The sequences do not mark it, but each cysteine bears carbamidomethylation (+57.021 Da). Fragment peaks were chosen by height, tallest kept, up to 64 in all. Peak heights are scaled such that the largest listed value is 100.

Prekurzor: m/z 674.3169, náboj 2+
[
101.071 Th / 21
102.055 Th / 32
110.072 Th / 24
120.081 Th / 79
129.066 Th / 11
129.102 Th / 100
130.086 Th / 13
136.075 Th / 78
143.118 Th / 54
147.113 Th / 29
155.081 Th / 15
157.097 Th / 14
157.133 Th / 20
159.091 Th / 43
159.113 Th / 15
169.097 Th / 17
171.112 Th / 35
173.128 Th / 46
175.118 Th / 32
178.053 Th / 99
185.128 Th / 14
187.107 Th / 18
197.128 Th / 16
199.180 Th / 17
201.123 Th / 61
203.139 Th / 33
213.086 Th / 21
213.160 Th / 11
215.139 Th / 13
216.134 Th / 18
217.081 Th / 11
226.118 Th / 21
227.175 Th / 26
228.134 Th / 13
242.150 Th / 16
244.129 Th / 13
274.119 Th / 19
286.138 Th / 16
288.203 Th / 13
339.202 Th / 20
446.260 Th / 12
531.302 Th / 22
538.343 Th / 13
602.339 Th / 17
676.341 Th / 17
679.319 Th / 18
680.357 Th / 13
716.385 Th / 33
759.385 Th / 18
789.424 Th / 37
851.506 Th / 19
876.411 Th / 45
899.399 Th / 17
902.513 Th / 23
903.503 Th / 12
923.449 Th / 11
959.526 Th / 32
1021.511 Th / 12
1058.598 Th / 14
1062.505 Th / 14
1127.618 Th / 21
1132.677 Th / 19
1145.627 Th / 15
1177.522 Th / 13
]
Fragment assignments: 175.12 is y_1 +R; 288.20 is y_2 +L; 531.30 is y_4 +GW; 602.34 is y_5 +A; 716.39 is y_6 +N; 876.41 is y_7 +C; 1177.52 is y_9 +DW; 171.11 is b_2 +GL; 286.14 is b_3 +D; 143.12 is a_2; 159.09 is imm. W
Putative IDs:
1. GLDWCNAGWLR, 99%
Calculated mass: 1346.6190 Da; Precursor error: +0.2 ppm; Backbone bonds with an ion: 8 of 10; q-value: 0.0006; Observed mass: 1346.619 Da; Cleavage: one end was not made by the enzyme; Residues the ladder does not order: G1-L2, G8-W9

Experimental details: The sample originates from Homo sapiens. Experimental condition: material: medulla oblongata; clinical group: normal. Enzyme: trypsin. Instrument = Q Exactive HF; fragmentation = HCD.